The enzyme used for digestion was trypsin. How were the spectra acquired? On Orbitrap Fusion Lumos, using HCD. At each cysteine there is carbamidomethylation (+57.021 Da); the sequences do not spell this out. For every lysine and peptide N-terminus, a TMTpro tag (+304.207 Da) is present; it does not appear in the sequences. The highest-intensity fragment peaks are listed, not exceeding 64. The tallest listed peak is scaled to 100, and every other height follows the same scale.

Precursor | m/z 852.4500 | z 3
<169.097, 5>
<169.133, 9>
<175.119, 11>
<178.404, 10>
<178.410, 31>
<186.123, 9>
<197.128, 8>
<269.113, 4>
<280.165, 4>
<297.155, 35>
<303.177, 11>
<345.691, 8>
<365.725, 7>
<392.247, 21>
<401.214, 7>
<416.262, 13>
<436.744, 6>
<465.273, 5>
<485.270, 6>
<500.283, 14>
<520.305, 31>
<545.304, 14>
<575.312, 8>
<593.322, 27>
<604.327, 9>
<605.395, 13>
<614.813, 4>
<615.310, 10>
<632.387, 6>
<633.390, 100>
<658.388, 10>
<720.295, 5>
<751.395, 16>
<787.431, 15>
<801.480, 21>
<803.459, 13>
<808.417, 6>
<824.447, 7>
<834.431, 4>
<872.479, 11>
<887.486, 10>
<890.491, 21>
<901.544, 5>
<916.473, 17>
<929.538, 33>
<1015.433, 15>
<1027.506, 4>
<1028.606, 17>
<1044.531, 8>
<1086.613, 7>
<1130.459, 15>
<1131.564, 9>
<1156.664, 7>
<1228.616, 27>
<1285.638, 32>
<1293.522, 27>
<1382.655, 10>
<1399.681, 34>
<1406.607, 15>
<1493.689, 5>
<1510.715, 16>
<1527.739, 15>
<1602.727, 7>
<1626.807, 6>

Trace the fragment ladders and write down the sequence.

Precursor at m/z 852.4500 and 3+, hence neutral mass 2554.328 Da.

In the y series, reading runs from the C-terminus and begins at water plus a proton (19.018):
y1 175.119: +156.101 = R
y2 303.177: +128.058 = Q
y3 416.262: +113.085 = L/I
y4 545.304: +129.042 = E
y5 658.388: +113.084 = L/I
y6 787.431: +129.043 = E
y7 916.473: +129.042 = E
y8 1044.531: +128.058 = Q
y9 1131.564: +87.033 = S
y10 1228.616: +97.052 = P
y11 1285.638: +57.022 = G
y12 1399.681: +114.043 = N
y13 1527.739: +128.058 = Q
y14 1626.807: +99.068 = V
Subtract the last y ion from the whole peptide (MH+): 928.53 = a gap (residues unknown)

b-ion series, N-terminus onward, starting at 1.007 (a proton):
b1 392.247: +391.240 = S with the terminal +304.21
b2 520.305: +128.058 = Q
b3 633.390: +113.085 = L/I
b5 801.480: +168.090 = a gap that fits A + P (order open)
b6 929.538: +128.058 = Q
b7 1028.606: +99.068 = V
b8 1156.664: +128.058 = Q

These singly charged ions give only part of the sequence: SQL[168.090 Da]QVQNGPSQEELELQR. Each L may be isoleucine.

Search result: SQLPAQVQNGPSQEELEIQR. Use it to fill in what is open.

The gap of 168.090 is PA, calculated 168.090.
The peptide's calculated mass is 2554.331 Da.

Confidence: very high
Fragment ions:
ion	m/z
internal PA	169.10
y1	175.12
internal PAQ	297.16
y2	303.18
b1	392.25
y3	416.26
b2	520.31
y4	545.30
a3	605.40
y10²⁺	614.81
b3	633.39
y5	658.39
y6	787.43
b5	801.48
a6	901.54
y7	916.47
b6	929.54
y8-NH3	1027.51
b7	1028.61
y8	1044.53
y9	1131.56
b8	1156.66
y10	1228.62
y11	1285.64
y12-NH3	1382.66
y12	1399.68
y13-NH3	1510.72
y13	1527.74
y14	1626.81